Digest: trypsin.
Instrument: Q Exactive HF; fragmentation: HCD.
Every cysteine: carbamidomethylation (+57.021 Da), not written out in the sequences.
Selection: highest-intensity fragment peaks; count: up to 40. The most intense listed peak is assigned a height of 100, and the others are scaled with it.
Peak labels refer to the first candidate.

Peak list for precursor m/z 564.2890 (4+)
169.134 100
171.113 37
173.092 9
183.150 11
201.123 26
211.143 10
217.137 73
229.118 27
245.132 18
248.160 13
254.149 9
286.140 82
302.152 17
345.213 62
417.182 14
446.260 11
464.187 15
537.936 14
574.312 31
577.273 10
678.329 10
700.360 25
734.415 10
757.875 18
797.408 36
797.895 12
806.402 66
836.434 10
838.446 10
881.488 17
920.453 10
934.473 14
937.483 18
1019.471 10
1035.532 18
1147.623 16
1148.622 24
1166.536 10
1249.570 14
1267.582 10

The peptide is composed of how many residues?
It contains 21 residues.

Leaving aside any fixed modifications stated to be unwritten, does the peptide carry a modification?
No, there is none to report.

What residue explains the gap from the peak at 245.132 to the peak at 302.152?
It works out to 57.020, which fits glycine (G) (residue mass 57.021).

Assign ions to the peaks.
y2 +TK 248.160
y3 +P 345.213
y4 +T 446.260
y7 +GFF 797.408
y8 +H 934.473
y9 +T 1035.532
y10 +L 1148.622
y13²⁺ +GGH 700.360
y15²⁺ +PD 806.402
y15³⁺ 537.936
y17²⁺ +DL 920.453
b2 +IM 245.132
b3 +G 302.152
b15²⁺ 757.875
y15-NH3²⁺ 797.895
a2 217.137
internal-GL 171.113
internal-LP-CO 183.150
internal-LD-CO 201.123
internal-LP 211.143
internal-LD 229.118
internal-GLD 286.140
internal-MGLD 417.182
internal-PDGGH 464.187
internal-PDGGHL 577.273

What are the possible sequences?
1. IMGLDLPDGGHLTHGFFTPTK, probability 0.99

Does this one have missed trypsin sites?
Missed cleavages: none.

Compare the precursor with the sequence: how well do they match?
Referenced to the computed m/z of 564.2886, the error is +0.7 ppm.

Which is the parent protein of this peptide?
Serine hydroxymethyltransferase (Shmt, Q9W457), residues 193 to 213.